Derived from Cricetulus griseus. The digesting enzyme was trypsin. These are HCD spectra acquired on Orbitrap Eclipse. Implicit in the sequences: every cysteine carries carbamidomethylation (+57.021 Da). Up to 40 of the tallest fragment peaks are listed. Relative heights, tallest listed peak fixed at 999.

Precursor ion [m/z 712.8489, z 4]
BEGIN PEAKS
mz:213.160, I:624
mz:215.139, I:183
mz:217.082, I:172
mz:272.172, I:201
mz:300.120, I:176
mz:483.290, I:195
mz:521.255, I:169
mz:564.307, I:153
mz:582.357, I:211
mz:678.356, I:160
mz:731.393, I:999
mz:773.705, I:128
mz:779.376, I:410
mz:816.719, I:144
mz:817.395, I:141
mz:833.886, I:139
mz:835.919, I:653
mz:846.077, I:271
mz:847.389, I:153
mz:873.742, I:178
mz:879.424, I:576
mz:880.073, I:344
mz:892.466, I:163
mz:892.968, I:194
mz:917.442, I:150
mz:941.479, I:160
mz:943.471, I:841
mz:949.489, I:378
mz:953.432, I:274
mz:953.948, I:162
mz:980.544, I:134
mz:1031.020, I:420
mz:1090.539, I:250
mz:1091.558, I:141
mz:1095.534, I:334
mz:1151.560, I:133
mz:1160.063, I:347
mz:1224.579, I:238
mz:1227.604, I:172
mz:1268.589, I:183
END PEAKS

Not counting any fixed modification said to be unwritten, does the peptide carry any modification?
None.

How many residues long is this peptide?
It contains 25 residues.

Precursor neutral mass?
2847.366 Da. Working: subtract the proton mass 1.00728 from the m/z, then multiply by 4.

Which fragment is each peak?
213.160 b2, 215.139 int(LT), 217.082 int(SE), 521.255 y5, 678.356 y12++, 731.393 y7, 773.705 y20+++, 779.376 y14++, 816.719 y21+++, 835.919 y15++, 879.424 y23+++, 892.466 y16++, 892.968 y16++ M+1, 943.471 y9, 949.489 y17++, 1031.020 y18++, 1090.539 y10, 1095.534 y19++, 1151.560 y20-NH3++, 1160.063 y20++, 1224.579 y21++, 1227.604 y11

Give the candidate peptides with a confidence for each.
{"VLTSEEEYNILSDKHFPDPIASSEK": 0.99}

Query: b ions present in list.
b2.